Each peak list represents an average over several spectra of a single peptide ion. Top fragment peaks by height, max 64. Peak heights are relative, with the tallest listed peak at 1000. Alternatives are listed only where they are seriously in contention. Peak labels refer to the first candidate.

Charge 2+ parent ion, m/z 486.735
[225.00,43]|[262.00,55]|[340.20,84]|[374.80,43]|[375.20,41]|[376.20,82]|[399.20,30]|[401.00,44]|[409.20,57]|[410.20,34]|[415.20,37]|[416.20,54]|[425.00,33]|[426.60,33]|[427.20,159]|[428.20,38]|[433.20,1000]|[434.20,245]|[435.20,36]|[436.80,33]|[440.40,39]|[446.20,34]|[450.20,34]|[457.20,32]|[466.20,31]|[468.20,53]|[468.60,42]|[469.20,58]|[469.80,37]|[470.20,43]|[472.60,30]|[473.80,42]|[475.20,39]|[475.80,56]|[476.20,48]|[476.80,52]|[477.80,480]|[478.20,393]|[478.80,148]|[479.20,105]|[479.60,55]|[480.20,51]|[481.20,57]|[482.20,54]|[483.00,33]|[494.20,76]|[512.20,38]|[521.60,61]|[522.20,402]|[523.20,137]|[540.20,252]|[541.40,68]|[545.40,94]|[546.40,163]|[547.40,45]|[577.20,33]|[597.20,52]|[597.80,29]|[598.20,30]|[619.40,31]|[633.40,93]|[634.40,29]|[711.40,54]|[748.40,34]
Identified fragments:
376.20  y3
433.20  y4
546.40  y5
633.40  y6
748.40  y7
340.20  b3
427.20  b4
540.20  b5
711.40  b7
415.20  y4-H2O
416.20  y4-NH3
409.20  b4-H2O
522.20  b5-H2O
477.80  precursor-H2O²⁺
428.20  b4 13C
434.20  y4 13C
523.20  b5-H2O 13C
547.40  y5 13C
634.40  y6 13C
Best hit: Q(-17.03)LDSLGNDK
Conf.: 99%
Modifications: cyclisation to pyroglutamate on Q1
Theoretical neutral mass: 971.4560 Da
Bond coverage: 6 of 8
Protein match: Keratin, type II cytoskeletal 8 (krt8, Q6NWF6)
Protein positions: 174-182
Taxon: Danio rerio
Order not shown by the fragments: Q1-L2, D8-K9

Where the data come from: The sample material stems from Danio rerio. Spectra were acquired by CID fragmentation. Fragments were measured at unit resolution, so match them within 0.5 m/z.